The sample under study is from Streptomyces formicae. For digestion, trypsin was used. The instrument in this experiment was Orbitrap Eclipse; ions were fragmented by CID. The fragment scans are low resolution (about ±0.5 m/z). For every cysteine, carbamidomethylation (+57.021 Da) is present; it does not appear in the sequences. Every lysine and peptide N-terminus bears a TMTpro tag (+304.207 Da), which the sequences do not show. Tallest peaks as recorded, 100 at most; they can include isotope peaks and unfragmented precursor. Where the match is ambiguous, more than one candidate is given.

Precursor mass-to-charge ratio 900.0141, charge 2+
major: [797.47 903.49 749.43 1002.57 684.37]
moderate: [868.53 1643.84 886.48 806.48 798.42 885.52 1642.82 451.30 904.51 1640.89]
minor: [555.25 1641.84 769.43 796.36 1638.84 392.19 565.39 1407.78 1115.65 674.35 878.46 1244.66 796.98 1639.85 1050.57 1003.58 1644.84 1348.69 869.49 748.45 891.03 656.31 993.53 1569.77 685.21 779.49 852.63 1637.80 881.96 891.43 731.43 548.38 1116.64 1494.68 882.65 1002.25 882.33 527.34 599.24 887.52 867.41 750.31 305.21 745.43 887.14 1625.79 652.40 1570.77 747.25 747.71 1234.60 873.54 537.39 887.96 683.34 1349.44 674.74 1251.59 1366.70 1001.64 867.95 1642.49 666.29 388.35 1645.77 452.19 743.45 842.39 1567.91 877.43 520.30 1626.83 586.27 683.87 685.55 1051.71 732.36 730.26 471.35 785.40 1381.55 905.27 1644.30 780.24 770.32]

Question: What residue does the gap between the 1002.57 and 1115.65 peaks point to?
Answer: Measured gap 113.08 versus residue mass 113.08: a match to leucine or isoleucine (L/I).

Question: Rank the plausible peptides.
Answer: SYEIVPGPSNK, 0.99

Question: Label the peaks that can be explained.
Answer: y1+ (451.30), y2+ (565.39), y4+ (749.43), y5+ (806.48), y6+ (903.49), y7+ (1002.57), y8+ (1115.65), y9+ (1244.66), y10+ (1407.78), b1+ (392.19), b2+ (555.25), b3+ (684.37), b4+ (797.47), b7+ (1050.57), b10+ (1348.69), y6-H2O+ (885.52), y6-NH3+ (886.48), b5-H2O+ (878.46), a4+ (769.43), a5+ (868.53), precursor-H2O++ (891.03), y1+ isotope (452.19), b3+ isotope (685.21), y4+ isotope (750.31), b4+ isotope (798.42), y6+ isotope (904.51), y7+ isotope (1003.58), b7+ isotope (1051.71), y8+ isotope (1116.64)